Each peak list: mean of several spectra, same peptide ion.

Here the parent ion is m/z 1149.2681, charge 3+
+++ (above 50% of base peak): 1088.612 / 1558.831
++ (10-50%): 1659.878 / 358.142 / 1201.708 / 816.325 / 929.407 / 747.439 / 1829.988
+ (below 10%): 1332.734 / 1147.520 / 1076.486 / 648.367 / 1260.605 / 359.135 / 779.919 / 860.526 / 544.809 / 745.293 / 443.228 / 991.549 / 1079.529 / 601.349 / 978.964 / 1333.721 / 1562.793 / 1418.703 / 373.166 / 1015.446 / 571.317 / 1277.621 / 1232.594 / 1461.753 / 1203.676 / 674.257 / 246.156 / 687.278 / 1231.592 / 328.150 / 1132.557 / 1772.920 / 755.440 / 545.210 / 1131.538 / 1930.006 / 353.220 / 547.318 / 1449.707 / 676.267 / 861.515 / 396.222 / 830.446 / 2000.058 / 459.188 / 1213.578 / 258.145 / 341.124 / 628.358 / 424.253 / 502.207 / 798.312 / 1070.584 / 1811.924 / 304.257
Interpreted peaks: y(2) +AR at 246.156, y(5) +STL at 547.318, y(6) +T at 648.367, y(7) +V at 747.439, y(8) +I at 860.526, y(9) +M at 991.549, y(10) +P at 1088.612, y(10)++ at 544.809, y(11) +L at 1201.708, y(11)++ at 601.349, y(12) +M at 1332.734, y(13) +E at 1461.753, y(14) +P at 1558.831, y(14)++ at 779.919, y(15) +T at 1659.878, y(15)++ at 830.446, y(17) +GL at 1829.988, y(19) +AV at 2000.058, b(3) +GDW at 359.135, b(4) +W at 545.210, b(5) +E at 674.257, b(6) +A at 745.293, b(7) +A at 816.325, b(8) +L at 929.407, b(9) +F at 1076.486, b(10) +A at 1147.520, b(11) +L at 1260.605, y(10)-H2O at 1070.584, b(3)-H2O at 341.124, b(7)-H2O at 798.312, a(11) at 1232.594, SVA internal at 258.145, TPE internal at 328.150, PEM internal at 358.142, WW internal at 373.166, TPEM internal at 459.188, WWE internal at 502.207, y(8) isotope at 861.515, y(12) isotope at 1333.721
Peptide call: GDWWEAALFALSVAVGLTPEMLPMIVTSTLAR (confidence 0.99)
Protein match: Magnesium-transporting ATPase, P-type 1 (mgtA, P0ABB8); Taxon: Escherichia coli; Order not fixed by the main ion series: G1-W3, S12-V13, A14-V15, G16-L17, S28-L30, A31-R32

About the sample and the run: The sample originates from Escherichia coli. Fragmented using HCD.